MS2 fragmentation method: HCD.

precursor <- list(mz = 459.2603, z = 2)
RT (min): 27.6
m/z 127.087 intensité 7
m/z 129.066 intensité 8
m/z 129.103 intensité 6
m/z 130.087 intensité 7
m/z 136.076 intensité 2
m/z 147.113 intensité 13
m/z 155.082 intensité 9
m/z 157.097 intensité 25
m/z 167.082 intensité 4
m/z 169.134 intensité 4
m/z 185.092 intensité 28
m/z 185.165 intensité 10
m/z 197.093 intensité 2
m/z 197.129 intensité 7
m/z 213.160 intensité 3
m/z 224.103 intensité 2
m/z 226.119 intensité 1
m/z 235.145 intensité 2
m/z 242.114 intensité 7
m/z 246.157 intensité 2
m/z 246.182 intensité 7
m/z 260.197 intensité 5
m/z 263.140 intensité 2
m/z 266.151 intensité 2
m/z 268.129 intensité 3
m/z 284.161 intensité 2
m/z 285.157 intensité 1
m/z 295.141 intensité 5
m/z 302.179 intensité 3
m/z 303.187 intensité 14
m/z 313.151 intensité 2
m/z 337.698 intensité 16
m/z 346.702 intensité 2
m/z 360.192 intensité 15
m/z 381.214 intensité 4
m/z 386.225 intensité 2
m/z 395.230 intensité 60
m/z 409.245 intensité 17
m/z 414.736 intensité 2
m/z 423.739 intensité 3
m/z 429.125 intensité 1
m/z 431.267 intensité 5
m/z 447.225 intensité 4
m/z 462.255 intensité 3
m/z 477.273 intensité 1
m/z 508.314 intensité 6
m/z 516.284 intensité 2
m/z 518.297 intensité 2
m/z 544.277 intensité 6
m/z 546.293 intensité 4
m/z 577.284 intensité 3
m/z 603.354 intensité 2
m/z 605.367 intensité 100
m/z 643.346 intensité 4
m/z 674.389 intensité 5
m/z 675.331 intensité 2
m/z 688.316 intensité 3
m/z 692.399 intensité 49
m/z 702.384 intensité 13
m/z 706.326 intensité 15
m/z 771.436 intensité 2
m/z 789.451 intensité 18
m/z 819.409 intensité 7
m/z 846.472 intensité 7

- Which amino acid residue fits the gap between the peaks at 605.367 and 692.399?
  Observed 87.032, residue mass 87.032, matched to serine (S).

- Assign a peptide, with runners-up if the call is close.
  AGPSPVYVK (confidence 0.99)

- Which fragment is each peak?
  147.113: y1 | 246.182: y2 | 409.245: y3 | 508.314: y4 | 605.367: y5 | 303.187: y5^2+ | 692.399: y6 | 346.702: y6^2+ | 789.451: y7 | 395.230: y7^2+ | 846.472: y8 | 423.739: y8^2+ | 129.066: b2 | 226.119: b3 | 313.151: b4 | 129.103: y1-H2O | 130.087: y1-NH3 | 674.389: y6-H2O | 337.698: y6-H2O^2+ | 771.436: y7-H2O | 386.225: y7-H2O^2+ | 414.736: y8-H2O^2+ | 295.141: b4-H2O | 285.157: a4 | 127.087: internal GP-CO | 155.082: internal GP | 157.097: internal PS-CO | 167.082: internal PS-H2O | 169.134: internal PV-CO | 185.092: internal PS | 197.129: internal PV | 224.103: internal GPS-H2O | 235.145: internal VY-CO | 242.114: internal GPS | 263.140: internal VY | 266.151: internal SPV-H2O | 284.161: internal SPV | 360.192: internal PVY | 381.214: internal PSPV | 447.225: internal SPVY | 544.277: internal PSPVY | 643.346: internal PSPVYV | 136.076: imm. Y

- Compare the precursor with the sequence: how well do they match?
  Error in ppm: +4.6 (calculated m/z 459.2582).

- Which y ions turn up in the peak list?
  y1, y2, y3, y4, y5, y6, y7 and y8.